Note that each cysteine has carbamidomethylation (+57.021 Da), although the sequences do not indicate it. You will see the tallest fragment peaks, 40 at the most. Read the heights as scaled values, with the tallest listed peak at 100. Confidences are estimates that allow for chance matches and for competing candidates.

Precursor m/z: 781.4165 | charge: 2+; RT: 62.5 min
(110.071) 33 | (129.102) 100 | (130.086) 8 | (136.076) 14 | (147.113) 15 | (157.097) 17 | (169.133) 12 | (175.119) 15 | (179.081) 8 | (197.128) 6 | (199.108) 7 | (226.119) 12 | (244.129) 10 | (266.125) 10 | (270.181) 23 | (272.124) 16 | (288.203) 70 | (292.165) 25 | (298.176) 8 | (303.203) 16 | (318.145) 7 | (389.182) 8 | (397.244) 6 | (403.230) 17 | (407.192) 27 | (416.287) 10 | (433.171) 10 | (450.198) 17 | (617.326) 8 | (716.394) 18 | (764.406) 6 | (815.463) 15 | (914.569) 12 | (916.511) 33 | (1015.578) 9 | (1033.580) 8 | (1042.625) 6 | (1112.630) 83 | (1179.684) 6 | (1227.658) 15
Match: [+43.0058]-YKDPVTVVVDDLR
Conf.: 0.99
Modified residues: carbamylation on the N-terminus; Elemental formula: C69H112N18O23; Precursor error: +2.4 ppm; Protein match: Arf-GAP with coiled-coil, ANK repeat and PH domain-containing protein 1 (ACAP1, Q15027); Organism: Homo sapiens; Measured neutral mass: 1560.818 Da
What each peak is: 136.076 imm Y, 169.133 PV-28 internal, 175.119 y1, 179.081 a1, 197.128 PV internal, 244.129 KD internal, 288.203 y2, 298.176 PVT internal, 318.145 b2-17, 397.244 PVTV internal, 403.230 y3, 433.171 b3-17, 450.198 b3, 617.326 y5, 716.394 y6, 815.463 y7, 916.511 y8, 1015.578 y9, 1112.630 y10, 1227.658 y11

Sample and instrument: The sample material stems from Homo sapiens. Conditions of this sample: clinical group: histologically normal; time: adult; material: CD4+ T cells; extract: basic reversed-phase peptide fractionation; method: basic reversed-phase fractionation, LTQ Orbitrap Velos; fraction: 04. The proteins had been digested by trypsin. Fragmented by HCD.